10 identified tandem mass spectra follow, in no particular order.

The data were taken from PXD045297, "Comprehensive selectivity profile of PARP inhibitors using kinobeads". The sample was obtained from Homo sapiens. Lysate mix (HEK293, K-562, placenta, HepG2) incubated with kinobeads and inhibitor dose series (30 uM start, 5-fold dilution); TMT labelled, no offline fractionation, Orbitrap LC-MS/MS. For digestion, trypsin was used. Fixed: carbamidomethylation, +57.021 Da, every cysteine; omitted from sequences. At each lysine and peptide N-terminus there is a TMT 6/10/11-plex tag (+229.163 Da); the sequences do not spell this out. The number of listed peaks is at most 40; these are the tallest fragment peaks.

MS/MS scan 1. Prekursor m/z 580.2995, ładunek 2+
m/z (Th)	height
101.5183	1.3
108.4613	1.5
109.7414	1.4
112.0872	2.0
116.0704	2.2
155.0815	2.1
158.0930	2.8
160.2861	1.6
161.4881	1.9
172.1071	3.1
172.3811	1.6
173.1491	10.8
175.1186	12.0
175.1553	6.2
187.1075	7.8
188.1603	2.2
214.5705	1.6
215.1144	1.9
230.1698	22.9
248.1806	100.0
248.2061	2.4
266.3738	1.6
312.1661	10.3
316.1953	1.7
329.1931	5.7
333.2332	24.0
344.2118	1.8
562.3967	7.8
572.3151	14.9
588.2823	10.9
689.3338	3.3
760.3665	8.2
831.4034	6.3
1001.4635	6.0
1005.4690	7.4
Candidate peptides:
1. GGEDTAAPGR (confidence 0.99)
Formula: C44[13C]4H79N14[15N]O18
Monoisotopic mass: 1158.5832 Da
Matched intensity: 34%
Labelled peaks: [(112.0872, "imm(R-NH3)"), (158.0930, "y1-NH3"), (175.1186, "y1"), (215.1144, "y2-NH3"), (230.1698, "cleaved tag"), (312.1661, "y3-NH3"), (329.1931, "y3"), (344.2118, "b2"), (572.3151, "y6"), (588.2823, "b4"), (689.3338, "b5"), (760.3665, "b6"), (831.4034, "b7")]

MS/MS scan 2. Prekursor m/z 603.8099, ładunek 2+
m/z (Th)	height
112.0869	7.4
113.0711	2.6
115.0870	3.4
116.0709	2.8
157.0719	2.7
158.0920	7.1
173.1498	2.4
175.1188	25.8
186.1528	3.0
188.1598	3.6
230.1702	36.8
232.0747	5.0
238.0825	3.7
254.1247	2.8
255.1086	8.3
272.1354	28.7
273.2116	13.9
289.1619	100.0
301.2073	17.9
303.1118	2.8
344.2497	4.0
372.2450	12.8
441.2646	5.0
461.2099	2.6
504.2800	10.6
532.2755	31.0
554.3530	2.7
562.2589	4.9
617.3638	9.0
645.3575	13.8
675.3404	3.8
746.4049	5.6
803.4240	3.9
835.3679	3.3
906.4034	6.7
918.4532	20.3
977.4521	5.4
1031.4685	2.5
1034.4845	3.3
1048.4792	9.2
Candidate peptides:
1. AACITGDNR (confidence 0.99)
Formula: C45[13C]4H84N15[15N]O17S
Monoisotopic mass: 1205.6026 Da
Matched intensity: 85%
Labelled peaks: [(112.0869, "imm(R-NH3)"), (158.0920, "y1-NH3"), (175.1188, "y1"), (230.1702, "cleaved tag"), (232.0747, "AC internal"), (272.1354, "y2-NH3"), (273.2116, "a1"), (289.1619, "y2"), (301.2073, "b1"), (344.2497, "a2"), (372.2450, "b2"), (461.2099, "y4"), (504.2800, "a3"), (532.2755, "b3"), (562.2589, "y5"), (617.3638, "a4"), (645.3575, "b4"), (675.3404, "y6"), (746.4049, "b5"), (803.4240, "b6"), (835.3679, "y7"), (906.4034, "y8"), (918.4532, "b7")]

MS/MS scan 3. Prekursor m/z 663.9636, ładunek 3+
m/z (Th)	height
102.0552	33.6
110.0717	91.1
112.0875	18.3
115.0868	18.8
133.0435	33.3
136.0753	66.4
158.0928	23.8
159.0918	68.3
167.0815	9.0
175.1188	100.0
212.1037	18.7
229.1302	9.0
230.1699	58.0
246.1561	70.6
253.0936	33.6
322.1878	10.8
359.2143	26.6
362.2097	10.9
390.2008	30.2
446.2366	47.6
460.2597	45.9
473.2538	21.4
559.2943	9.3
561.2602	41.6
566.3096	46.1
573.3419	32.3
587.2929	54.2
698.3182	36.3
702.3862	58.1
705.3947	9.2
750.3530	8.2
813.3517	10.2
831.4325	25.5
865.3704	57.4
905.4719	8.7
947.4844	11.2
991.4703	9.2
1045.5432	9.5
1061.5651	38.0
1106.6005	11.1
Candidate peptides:
1. ETIEECWDHDAEAR (confidence 0.99)
Formula: C80[13C]4H125N22[15N]O31S
Monoisotopic mass: 1988.8737 Da
Matched intensity: 66%
Labelled peaks: [(102.0552, "imm(E)"), (110.0717, "imm(H)"), (112.0875, "imm(R-NH3)"), (133.0435, "imm(C(cam))"), (158.0928, "y1-NH3"), (159.0918, "imm(W)"), (175.1188, "y1"), (229.1302, "y2-NH3"), (230.1699, "cleaved tag"), (246.1561, "y2"), (253.0936, "DH internal"), (359.2143, "b1"), (446.2366, "y4"), (460.2597, "b2"), (561.2602, "y5"), (573.3419, "b3"), (698.3182, "y6"), (702.3862, "b4"), (813.3517, "y7"), (831.4325, "b5"), (991.4703, "b6")]

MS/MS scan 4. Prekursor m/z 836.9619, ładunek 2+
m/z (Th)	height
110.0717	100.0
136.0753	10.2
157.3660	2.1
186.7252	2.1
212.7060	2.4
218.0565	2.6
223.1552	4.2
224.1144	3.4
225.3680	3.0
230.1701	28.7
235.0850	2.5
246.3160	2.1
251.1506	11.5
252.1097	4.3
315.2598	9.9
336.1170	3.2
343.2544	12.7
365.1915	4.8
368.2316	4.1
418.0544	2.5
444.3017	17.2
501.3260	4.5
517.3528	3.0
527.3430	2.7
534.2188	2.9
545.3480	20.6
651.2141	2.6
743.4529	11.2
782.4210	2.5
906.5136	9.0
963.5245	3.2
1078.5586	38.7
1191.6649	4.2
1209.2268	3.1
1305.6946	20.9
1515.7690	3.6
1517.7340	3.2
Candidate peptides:
1. LTTPTYGDLNHLV (confidence 0.99)
Formula: C73[13C]4H122N17[15N]O23
Monoisotopic mass: 1671.9035 Da
Matched intensity: 90%
Labelled peaks: [(110.0717, "imm(H)"), (136.0753, "imm(Y)"), (223.1552, "HL-CO internal"), (224.1144, "NH-CO internal"), (230.1701, "cleaved tag"), (251.1506, "HL internal"), (252.1097, "NH internal"), (315.2598, "a1"), (336.1170, "YGD internal"), (343.2544, "b1"), (365.1915, "LNH internal"), (368.2316, "y3"), (444.3017, "b2"), (517.3528, "a3"), (527.3430, "b3-H2O"), (534.2188, "PTYGD internal"), (545.3480, "b3"), (743.4529, "b5"), (906.5136, "b6"), (963.5245, "b7"), (1078.5586, "b8"), (1191.6649, "b9"), (1305.6946, "b10")]

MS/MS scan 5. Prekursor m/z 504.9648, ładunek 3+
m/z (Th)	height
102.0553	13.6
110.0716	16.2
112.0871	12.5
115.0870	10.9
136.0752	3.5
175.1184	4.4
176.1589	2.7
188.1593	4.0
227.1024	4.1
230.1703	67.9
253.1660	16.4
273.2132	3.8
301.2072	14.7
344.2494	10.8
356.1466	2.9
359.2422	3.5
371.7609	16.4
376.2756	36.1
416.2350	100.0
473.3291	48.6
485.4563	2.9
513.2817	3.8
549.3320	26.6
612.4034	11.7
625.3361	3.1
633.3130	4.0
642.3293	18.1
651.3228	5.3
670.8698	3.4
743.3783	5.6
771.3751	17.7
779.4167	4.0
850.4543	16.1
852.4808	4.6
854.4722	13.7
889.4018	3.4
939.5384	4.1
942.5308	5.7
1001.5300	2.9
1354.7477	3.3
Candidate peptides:
1. ADPEEIRPK (confidence 0.99)
Formula: C61[13C]8H115N15[15N]2O20
Monoisotopic mass: 1511.8713 Da
Matched intensity: 73%
Labelled peaks: [(102.0553, "imm(E)"), (112.0871, "imm(R-NH3)"), (227.1024, "PE internal"), (230.1703, "cleaved tag"), (273.2132, "a1"), (301.2072, "b1"), (356.1466, "PEE internal"), (371.7609, "y4^2"), (376.2756, "y1"), (416.2350, "b2"), (473.3291, "y2"), (513.2817, "b3"), (549.3320, "y7^2"), (612.4034, "y3-NH3"), (642.3293, "b4"), (743.3783, "a5"), (771.3751, "b5")]

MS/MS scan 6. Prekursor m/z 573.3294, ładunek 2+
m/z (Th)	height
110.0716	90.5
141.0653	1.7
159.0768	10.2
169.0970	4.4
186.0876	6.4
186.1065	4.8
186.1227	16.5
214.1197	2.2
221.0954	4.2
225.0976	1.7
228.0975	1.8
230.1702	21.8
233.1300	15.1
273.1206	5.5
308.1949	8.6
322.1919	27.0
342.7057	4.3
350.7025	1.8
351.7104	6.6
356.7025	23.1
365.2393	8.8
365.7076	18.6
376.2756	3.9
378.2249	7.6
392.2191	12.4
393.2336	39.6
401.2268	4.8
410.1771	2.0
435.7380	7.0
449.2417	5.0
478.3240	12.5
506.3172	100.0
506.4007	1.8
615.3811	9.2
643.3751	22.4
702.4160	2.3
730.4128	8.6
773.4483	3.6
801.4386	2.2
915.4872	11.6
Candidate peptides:
1. YIHSANVL (confidence 0.95)
Formula: C50[13C]4H85N12[15N]O14
Monoisotopic mass: 1144.6443 Da
Matched intensity: 82%
Labelled peaks: [(110.0716, "imm(H)"), (141.0653, "SA-H2O internal"), (159.0768, "SA internal"), (186.0876, "AN internal"), (186.1227, "NV-CO internal"), (214.1197, "NV internal"), (225.0976, "HS internal"), (230.1702, "cleaved tag"), (273.1206, "SAN internal"), (356.7025, "b4-H2O^2"), (365.2393, "a1"), (365.7076, "b4^2"), (392.2191, "b5-H2O^2"), (393.2336, "b1"), (401.2268, "b5^2"), (410.1771, "HSAN internal"), (449.2417, "b6-H2O^2"), (478.3240, "a2"), (506.3172, "b2"), (615.3811, "a3"), (643.3751, "b3"), (702.4160, "a4"), (730.4128, "b4"), (773.4483, "a5"), (801.4386, "b5"), (915.4872, "b6")]

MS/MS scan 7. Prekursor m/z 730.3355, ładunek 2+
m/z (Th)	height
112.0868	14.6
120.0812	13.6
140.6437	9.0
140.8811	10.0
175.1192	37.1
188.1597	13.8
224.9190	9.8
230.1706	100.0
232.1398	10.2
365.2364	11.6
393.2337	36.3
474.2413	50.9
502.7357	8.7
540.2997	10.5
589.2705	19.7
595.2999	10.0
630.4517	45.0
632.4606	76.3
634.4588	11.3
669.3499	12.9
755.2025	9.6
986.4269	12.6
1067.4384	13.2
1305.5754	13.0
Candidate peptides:
1. YFESDDQNGR (confidence 0.99)
Formula: C59[13C]4H91N16[15N]O23
Monoisotopic mass: 1458.6578 Da
Matched intensity: 61%
Labelled peaks: [(112.0868, "imm(R-NH3)"), (120.0812, "imm(F)"), (175.1192, "y1"), (230.1706, "cleaved tag"), (232.1398, "y2"), (365.2364, "a1"), (393.2337, "b1"), (474.2413, "y4"), (540.2997, "b2"), (589.2705, "y5"), (669.3499, "b3"), (986.4269, "b6"), (1067.4384, "y9")]

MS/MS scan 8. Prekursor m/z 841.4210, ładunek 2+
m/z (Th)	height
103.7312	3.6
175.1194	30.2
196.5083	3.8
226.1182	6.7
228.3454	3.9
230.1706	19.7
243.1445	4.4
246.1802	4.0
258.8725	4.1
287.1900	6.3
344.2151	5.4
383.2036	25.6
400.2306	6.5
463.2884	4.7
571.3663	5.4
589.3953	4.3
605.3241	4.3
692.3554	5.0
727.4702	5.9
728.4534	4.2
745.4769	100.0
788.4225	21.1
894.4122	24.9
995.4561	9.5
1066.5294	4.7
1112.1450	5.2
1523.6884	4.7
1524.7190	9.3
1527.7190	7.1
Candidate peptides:
1. GGFNSSDTVTSPQR (confidence 0.99)
Formula: C67[13C]4H113N20[15N]O26
Monoisotopic mass: 1680.8270 Da
Matched intensity: 49%
Labelled peaks: [(175.1194, "y1"), (226.1182, "PQ internal"), (230.1706, "cleaved tag"), (287.1900, "b1"), (344.2151, "b2"), (383.2036, "y3-NH3"), (400.2306, "y3"), (463.2884, "a3"), (605.3241, "b4"), (692.3554, "b5"), (788.4225, "y7"), (894.4122, "b7"), (995.4561, "b8")]

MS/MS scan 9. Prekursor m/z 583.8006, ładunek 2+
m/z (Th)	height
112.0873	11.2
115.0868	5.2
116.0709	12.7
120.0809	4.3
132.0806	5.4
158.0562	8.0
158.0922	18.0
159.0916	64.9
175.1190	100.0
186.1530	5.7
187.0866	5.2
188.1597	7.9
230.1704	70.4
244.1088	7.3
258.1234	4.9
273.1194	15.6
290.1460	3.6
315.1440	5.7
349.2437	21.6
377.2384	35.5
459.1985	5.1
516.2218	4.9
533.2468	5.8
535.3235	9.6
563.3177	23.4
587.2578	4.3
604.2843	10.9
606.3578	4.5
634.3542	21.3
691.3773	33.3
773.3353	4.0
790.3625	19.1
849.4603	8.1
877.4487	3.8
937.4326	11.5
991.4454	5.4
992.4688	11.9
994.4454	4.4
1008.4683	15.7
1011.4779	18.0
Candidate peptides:
1. FWAGWDR (confidence 0.99)
Formula: C54[13C]4H76N13[15N]O12
Monoisotopic mass: 1165.5872 Da
Matched intensity: 82%
Labelled peaks: [(112.0873, "imm(R-NH3)"), (120.0809, "imm(F)"), (158.0922, "y1-NH3"), (159.0916, "imm(W)"), (175.1190, "y1"), (230.1704, "cleaved tag"), (244.1088, "GW internal"), (258.1234, "y4-H2O^2"), (273.1194, "y2-NH3"), (290.1460, "y2"), (315.1440, "WAG internal"), (349.2437, "a1"), (377.2384, "b1"), (459.1985, "y3-NH3"), (516.2218, "y4-NH3"), (533.2468, "y4"), (535.3235, "a2"), (563.3177, "b2"), (587.2578, "y5-NH3"), (604.2843, "y5"), (606.3578, "a3"), (634.3542, "b3"), (691.3773, "b4"), (773.3353, "y6-NH3"), (790.3625, "y6"), (849.4603, "a5"), (877.4487, "b5")]

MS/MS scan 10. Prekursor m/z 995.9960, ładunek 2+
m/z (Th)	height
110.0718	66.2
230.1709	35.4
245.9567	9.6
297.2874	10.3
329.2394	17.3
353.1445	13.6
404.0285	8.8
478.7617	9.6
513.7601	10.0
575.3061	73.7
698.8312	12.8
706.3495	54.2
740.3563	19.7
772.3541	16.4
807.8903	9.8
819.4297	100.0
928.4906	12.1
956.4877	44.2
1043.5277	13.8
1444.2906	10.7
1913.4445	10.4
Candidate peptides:
1. VMDMLHSM[Oxidation]GPDTVVIT (confidence 0.85)
Formula: C82[13C]4H144N19[15N]O27S3
Monoisotopic mass: 1989.9776 Da
Matched intensity: 75%
Labelled peaks: [(110.0718, "imm(H)"), (230.1709, "cleaved tag"), (329.2394, "b1"), (575.3061, "b3"), (706.3495, "b4"), (819.4297, "b5"), (928.4906, "a6"), (956.4877, "b6"), (1043.5277, "b7")]